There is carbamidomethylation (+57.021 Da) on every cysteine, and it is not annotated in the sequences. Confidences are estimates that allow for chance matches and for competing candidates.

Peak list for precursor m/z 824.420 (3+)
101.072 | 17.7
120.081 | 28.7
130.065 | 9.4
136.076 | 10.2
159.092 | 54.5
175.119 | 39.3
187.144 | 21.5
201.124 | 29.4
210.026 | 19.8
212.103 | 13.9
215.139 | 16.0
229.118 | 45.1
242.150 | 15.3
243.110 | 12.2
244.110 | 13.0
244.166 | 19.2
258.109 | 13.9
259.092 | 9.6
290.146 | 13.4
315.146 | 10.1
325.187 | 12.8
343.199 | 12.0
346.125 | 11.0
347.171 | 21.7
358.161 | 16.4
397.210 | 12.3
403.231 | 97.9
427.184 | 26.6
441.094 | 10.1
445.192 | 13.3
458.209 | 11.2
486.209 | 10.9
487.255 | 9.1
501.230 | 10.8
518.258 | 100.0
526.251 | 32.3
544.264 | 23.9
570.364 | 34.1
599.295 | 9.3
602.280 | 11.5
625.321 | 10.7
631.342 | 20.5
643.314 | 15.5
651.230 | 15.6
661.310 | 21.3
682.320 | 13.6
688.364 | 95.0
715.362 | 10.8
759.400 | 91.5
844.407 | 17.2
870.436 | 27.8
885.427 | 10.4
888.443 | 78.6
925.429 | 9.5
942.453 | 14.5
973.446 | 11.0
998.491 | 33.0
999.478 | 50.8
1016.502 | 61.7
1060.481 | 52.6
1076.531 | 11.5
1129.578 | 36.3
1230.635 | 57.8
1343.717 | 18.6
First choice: VEESVVNQGWITLQEAGIN[+0.9840]LDR (0.99)
Modified residues: deamidation on N19
Molecular formula: C107H171N29O38
Share of listed intensity explained: 76%
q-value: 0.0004
Residues whose order the peaks leave open: V1-E2, V6-Q8
Ions assigned:
- imm. Q, 101.07
- imm. W, 159.09
- y1+, 175.12
- IT-CO internal, 187.14
- a2+, 201.12
- IT internal, 215.14
- b2+, 229.12
- LQ internal, 242.15
- NQ internal, 243.11
- GW internal, 244.11
- QE internal, 258.11
- EE internal, 259.09
- y2+, 290.15
- TLQ-H2O internal, 325.19
- TLQ internal, 343.20
- EES internal, 346.13
- b3+, 358.16
- y3+, 403.23
- b4-H2O+, 427.18
- b4+, 445.19
- NQGW internal, 486.21
- y4-NH3+, 501.23
- y4+, 518.26
- b5-H2O+, 526.25
- b5+, 544.26
- b6-H2O+, 625.32
- y5+, 631.34
- y6+, 688.36
- y7+, 759.40
- y8-H2O+, 870.44
- b8+, 885.43
- y8+, 888.44
- b9-NH3+, 925.43
- b9+, 942.45
- y9-H2O+, 998.49
- y9-NH3+, 999.48
- y9+, 1016.50
- y10+, 1129.58
- y11+, 1230.64
- y12+, 1343.72

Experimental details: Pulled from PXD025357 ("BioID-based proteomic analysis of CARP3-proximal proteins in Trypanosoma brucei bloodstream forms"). The sample was obtained from Trypanosoma brucei. Sample conditions: material: cells; time: bloodstream form. enzyme=trypsin. Instrument | Q Exactive. Note that fragments of known charge are reported as if singly charged.